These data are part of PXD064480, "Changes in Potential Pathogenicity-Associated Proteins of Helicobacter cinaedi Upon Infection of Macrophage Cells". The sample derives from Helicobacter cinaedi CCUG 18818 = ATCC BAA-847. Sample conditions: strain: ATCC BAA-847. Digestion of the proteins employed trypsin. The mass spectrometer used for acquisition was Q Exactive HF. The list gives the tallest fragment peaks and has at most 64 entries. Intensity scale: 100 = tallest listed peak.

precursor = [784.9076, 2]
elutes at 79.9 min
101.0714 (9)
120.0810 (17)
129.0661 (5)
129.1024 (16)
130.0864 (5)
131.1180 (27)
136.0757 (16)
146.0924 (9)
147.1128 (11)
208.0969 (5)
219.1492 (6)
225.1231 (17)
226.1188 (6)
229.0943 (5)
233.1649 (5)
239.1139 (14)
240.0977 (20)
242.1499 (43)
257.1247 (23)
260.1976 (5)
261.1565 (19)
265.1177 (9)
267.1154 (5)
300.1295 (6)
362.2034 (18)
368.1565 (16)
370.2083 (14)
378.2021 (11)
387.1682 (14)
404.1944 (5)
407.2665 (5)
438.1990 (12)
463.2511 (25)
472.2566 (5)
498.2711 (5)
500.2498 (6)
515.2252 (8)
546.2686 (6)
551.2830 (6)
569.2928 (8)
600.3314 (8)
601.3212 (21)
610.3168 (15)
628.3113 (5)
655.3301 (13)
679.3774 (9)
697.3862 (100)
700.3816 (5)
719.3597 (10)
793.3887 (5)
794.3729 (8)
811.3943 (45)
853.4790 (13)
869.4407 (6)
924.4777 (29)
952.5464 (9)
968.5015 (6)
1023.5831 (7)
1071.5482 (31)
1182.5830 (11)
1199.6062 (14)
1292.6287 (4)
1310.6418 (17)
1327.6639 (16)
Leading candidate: IQQQFINSFTTNK (very high, 99%)
Modifications: none; Formula: C70H109N19O22; Precursor error: +0.8 ppm; Backbone bonds with an ion: 10 of 12; From protein: protein-glutamate O-methyltransferase (cheR, A0AAI8QHC2); Protein positions: 61-73; Taxon: Helicobacter cinaedi; Precursor neutral mass: 1567.801 Da; Order not fixed by the main ion series: I1-Q2, N7-S8
Ion assignments: 811.3943 is y7, 242.1499 is b2, 1071.5482 is y9, 924.4777 is y8, 463.2511 is y4, 257.1247 is int QQ, 261.1565 is y2, 362.2034 is y3, 120.0810 is immonium F, 225.1231 is b2-NH3, 1310.6418 is y11-NH3, 129.1024 is y1-H2O, 1327.6639 is y11, 610.3168 is y5, 1199.6062 is y10, 370.2083 is b3, 655.3301 is y11-H2O²⁺, 147.1128 is y1, 1182.5830 is y10-NH3, 719.3597 is y12-H2O²⁺, 101.0714 is immonium Q, 794.3729 is y7-NH3, 628.3113 is b5-NH3, 793.3887 is y7-H2O, 404.1944 is int QQF, 498.2711 is b4, 130.0864 is y1-NH3
Probably co-isolated: VFNNAAVGVPPQDLK, 2+, precursor 784.93. Ions: 260.1976 is y2, 546.2686 is b5, 600.3314 is y5, 697.3862 is y6, 853.4790 is y8, 952.5464 is y9, 1023.5831 is y10